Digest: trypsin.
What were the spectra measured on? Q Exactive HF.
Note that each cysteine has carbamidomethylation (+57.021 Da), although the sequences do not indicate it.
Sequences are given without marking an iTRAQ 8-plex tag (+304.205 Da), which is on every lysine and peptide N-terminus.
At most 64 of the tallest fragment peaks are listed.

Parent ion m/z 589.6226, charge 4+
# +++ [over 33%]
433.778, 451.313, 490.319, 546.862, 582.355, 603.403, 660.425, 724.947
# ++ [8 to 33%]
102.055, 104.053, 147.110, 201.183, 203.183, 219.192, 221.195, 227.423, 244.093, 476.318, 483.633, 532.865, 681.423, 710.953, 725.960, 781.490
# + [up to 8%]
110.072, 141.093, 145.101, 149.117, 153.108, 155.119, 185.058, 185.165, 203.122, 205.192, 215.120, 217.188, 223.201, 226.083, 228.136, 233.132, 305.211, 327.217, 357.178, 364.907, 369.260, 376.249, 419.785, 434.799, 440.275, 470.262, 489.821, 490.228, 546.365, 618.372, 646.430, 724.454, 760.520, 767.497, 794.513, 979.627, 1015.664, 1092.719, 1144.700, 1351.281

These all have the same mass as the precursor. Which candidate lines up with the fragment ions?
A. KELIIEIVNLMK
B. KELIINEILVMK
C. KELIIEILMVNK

Choice B, KELIINEILVMK. Count of matched b and y ions: 9 for A, 14 for B and 8 for C.

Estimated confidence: 0.99
Peak assignments: y1 (451.313), y2 (582.355), y3 (681.423), y4 (794.513), b1^2+ (369.260), b2^2+ (433.778), b3 (979.627), b3^2+ (490.319), b4 (1092.719), b4^2+ (546.862), b5^2+ (603.403), b6^2+ (660.425), b7^2+ (724.947), b8^2+ (781.490), int NE-H2O (226.083), int NE (244.093), immonium E (102.055), immonium M (104.053), intact tag (305.211)